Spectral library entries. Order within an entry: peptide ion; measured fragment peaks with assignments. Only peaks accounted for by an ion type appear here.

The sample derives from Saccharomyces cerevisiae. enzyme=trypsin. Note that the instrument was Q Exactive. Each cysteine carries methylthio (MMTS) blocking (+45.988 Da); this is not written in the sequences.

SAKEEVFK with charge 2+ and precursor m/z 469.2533
72.081;32 "Imm-V"|84.045;10 "Imm-E-H2O"|
84.081;64 "Imm-K-NH3"|101.107;4 "Imm-K"|
102.055;8 "Imm-E"|120.081;42 "Imm-F"|
129.102;100 "y1-H2O"|130.086;30 "y1-NH3"|
131.081;36 "a2"|147.112;47 "y1"|
159.076;14 "b2"|276.171;3 "y2-H2O"|
294.180;27 "y2"|381.704;15 "y6-NH3^2+"|
390.218;21 "y6^2+"|416.218;4 "b4"|
425.737;4 "y7^2+"|522.294;5 "y4"|
545.253;6 "b5"|633.321;11 "y5-H2O"|
651.333;28 "y5"|779.426;17 "y6"
Confidence: secure

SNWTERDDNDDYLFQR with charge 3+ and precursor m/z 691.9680
159.091;100 "Imm-W"|175.118;45 "y1"|
185.056;16 "b2-NH3"|202.081;55 "b2"|
303.178;16 "y2"|450.244;95 "y3"|
563.325;76 "y4"|726.393;78 "y5"|
841.417;43 "y6"|843.868;36 "y13^2+"|
936.908;34 "y14^2+"|937.407;54 "y14^2+ M+1"|
956.439;15 "y7"|1348.501;13 "b11"
Confidence: secure